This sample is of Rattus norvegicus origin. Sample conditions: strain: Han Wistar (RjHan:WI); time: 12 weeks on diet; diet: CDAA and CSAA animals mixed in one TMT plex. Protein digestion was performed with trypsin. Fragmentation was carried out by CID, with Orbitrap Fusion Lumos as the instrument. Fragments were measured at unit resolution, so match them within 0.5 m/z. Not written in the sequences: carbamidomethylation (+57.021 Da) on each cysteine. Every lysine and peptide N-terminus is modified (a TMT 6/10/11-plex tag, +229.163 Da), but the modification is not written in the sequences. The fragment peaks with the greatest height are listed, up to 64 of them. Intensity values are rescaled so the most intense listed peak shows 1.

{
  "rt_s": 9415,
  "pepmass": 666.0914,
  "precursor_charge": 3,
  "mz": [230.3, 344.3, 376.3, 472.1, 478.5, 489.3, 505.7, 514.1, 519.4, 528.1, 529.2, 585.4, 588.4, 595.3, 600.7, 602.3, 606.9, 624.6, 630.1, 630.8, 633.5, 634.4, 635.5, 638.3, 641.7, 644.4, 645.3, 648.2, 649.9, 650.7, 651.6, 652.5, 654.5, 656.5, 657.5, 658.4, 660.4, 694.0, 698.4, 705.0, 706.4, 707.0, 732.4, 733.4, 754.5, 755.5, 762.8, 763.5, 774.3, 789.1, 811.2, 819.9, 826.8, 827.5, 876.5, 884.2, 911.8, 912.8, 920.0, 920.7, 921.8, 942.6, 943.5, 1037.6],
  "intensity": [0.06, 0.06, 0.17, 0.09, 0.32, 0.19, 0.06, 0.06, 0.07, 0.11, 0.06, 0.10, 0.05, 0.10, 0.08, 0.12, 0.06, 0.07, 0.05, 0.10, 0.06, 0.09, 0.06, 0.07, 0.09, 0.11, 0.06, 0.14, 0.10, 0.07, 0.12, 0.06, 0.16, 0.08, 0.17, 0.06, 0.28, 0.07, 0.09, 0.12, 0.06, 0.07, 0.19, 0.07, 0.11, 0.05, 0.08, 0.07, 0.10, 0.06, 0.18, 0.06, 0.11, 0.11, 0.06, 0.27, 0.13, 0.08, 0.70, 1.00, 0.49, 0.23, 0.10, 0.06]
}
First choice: NQLITRVPLGSVIK - 99%
Chemical formula: C85[13C]8H164N22[15N]2O23
Intensity explained: 34%
Bond coverage: 9 of 13
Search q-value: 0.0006
Neutral mass: 1995.252 Da
Order not fixed by the main ion series: Q2-L3, T5-R6, P8-L9, G10-S11
Ions assigned:
344.3 b1
376.3 y1
472.1 b2 or y7^2
478.5 b6^2
489.3 y2
528.1 b7^2
585.4 b3
588.4 y3
649.9 y10^2
657.5 y4-H2O
658.4 y4-H2O M+1
660.4 precursor-H2O^3
698.4 b4
705.0 b11^2
706.4 y11^2
732.4 y5
733.4 y5 M+1
811.2 b13^2
827.5 y13^2 or y6-H2O
942.6 y7
943.5 y7 M+1
1037.6 b7-NH3